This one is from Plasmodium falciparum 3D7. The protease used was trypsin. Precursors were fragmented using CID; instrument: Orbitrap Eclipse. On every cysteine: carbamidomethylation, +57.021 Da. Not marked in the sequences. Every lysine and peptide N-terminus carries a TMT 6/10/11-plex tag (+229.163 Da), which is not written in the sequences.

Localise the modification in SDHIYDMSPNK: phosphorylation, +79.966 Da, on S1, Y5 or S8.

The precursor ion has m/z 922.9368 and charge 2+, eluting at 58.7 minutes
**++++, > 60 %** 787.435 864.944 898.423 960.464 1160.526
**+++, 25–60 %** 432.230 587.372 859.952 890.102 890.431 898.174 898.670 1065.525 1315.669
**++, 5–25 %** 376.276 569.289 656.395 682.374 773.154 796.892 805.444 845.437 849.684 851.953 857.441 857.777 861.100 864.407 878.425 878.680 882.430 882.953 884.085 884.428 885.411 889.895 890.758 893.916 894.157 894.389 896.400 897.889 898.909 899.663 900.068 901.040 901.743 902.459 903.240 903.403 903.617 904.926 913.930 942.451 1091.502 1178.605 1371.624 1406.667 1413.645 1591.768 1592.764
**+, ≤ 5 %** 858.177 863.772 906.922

What is seen for b5 at 845.437, y5 at 885.411 and b6 at 960.464 fits S8 and does not fit Y5. A fit to b2 at 432.230, b4 at 682.374 and b6 at 960.464 is obtained with S8 and not with S1. The peptide is SDHIYDMS[Phospho]PNK; the site is S8.

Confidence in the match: confident
Peak assignments: 376.276 (y1), 587.372 (y3), 885.411 (y5), 1413.645 (y9), 432.230 (b2), 569.289 (b3), 682.374 (b4), 845.437 (b5), 960.464 (b6), 1091.502 (b7), 656.395 (y4-H3PO4), 787.435 (y5-H3PO4), 902.459 (y6-H3PO4), 1065.525 (y7-H3PO4), 1178.605 (y8-H3PO4), 1315.669 (y9-H3PO4), 942.451 (b6-H2O), 1160.526 (b8-H3PO4), 1371.624 (b10-H3PO4), 913.930 (prec-H2O²⁺)